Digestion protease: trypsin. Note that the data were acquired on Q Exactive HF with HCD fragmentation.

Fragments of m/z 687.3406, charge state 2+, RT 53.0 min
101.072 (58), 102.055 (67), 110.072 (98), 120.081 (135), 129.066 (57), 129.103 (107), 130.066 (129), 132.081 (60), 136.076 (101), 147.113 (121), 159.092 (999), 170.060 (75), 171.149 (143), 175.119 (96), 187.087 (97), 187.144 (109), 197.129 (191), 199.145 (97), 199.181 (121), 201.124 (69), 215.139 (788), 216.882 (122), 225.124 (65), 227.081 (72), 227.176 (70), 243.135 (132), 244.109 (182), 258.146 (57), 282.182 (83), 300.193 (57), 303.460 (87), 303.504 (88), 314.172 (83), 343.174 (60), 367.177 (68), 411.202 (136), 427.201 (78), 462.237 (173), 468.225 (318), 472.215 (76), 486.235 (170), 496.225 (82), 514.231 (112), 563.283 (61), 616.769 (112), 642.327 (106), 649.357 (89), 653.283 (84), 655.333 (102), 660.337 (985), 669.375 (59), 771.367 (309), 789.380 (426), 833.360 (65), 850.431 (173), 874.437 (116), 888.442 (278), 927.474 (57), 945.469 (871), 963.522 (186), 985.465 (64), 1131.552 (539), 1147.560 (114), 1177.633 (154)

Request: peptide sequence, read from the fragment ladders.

Precursor m/z 687.3406 at 2+ works out to 1372.667 Da neutral mass.

The y-ion series, read from the C-terminus, with a start of 19.018 (water plus a proton):
y1 147.113: +128.095 = K
y3 462.237: +315.124 = a gap that could be E + W
y4 563.283: +101.046 = T
y5 660.337: +97.054 = P
y6 789.380: +129.043 = E
y7 888.442: +99.062 = V
y8 945.469: +57.027 = G
y9 1131.552: +186.083 = W
Last y ion to whole peptide (MH+): 242.12 = a gap that could be E + L/I, or K + N

The b ions, taken from the N-terminus, build up from a proton (1.007):
b2 243.135: +242.128 = a gap that could be E + L/I, or K + N
b4 486.235: +243.100 = a gap that could be D + Q, or E + N, or G + W

Reading, N- to C-terminus: [242.128 Da]WGVEPT[315.124 Da]K (unresolved stretches are given as masses).

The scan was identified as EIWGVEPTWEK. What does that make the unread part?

242.128 Da is EI, whose residues add up to 242.127.
315.124 Da is WE, whose residues add up to 315.122.
Peptide mass: 1372.666 Da (calculated).

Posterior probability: 99%
Fragment matches: [(102.055, "a1"), (129.103, "y1-H2O"), (147.113, "y1"), (159.092, "imm W"), (215.139, "a2"), (225.124, "b2-H2O"), (243.135, "b2"), (244.109, "WG internal"), (258.146, "y2-H2O"), (411.202, "b3-H2O"), (462.237, "y3"), (468.225, "b4-H2O"), (486.235, "b4"), (514.231, "EPTW internal"), (563.283, "y4"), (642.327, "y5-H2O"), (660.337, "y5"), (771.367, "y6-H2O"), (789.380, "y6"), (888.442, "y7"), (945.469, "y8"), (1131.552, "y9")]